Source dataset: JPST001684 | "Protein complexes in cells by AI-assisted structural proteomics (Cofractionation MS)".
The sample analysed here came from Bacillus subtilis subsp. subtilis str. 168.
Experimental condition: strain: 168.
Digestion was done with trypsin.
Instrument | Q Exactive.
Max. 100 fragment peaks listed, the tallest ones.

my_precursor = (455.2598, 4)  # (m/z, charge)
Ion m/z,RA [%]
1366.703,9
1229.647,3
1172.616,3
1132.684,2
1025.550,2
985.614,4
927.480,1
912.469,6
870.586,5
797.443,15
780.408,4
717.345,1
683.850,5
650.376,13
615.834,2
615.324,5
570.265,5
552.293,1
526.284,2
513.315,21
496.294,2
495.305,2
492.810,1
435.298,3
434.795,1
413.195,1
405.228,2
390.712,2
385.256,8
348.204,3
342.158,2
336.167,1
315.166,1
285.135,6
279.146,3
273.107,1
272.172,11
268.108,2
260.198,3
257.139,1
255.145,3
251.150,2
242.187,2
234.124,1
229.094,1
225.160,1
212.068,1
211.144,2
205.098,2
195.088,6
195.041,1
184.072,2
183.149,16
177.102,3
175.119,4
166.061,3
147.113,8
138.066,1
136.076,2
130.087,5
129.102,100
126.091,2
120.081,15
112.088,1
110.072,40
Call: IKPIHGFIDFHQIPR (0.98)
Mods: none | Elemental formula: C87H132N24O19 | Explained intensity: 58% | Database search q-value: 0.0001 | Organism: Bacillus subtilis | Stretches of unproven order: I1-K2, P3-I4
Peak labels: imm. H at 110.072, imm. R-NH3 at 112.088, imm. F at 120.081, y1 at 175.119, internal-GF-CO at 177.102, internal-PI-CO at 183.149, internal-HG at 195.088, internal-GF at 205.098, internal-PI at 211.144, b2-NH3 at 225.160, b2 at 242.187, internal-IH at 251.150, y2-NH3 at 255.145, internal-FH-CO at 257.139, y2 at 272.172, internal-FH at 285.135, internal-HGF at 342.158, internal-PIH at 348.204, y3 at 385.256, y6-NH3^2 at 390.712, internal-FHQ at 413.195, b4-NH3 at 435.298, y4-H2O at 495.305, y4-NH3 at 496.294, y4 at 513.315, y13^3 at 526.284, internal-PIHGF at 552.293, y10^2 at 615.324, y5 at 650.376, y11^2 at 683.850, y6-NH3 at 780.408, y6 at 797.443, y7 at 912.469, y8 at 1025.550, y9 at 1172.616, y10 at 1229.647, y11 at 1366.703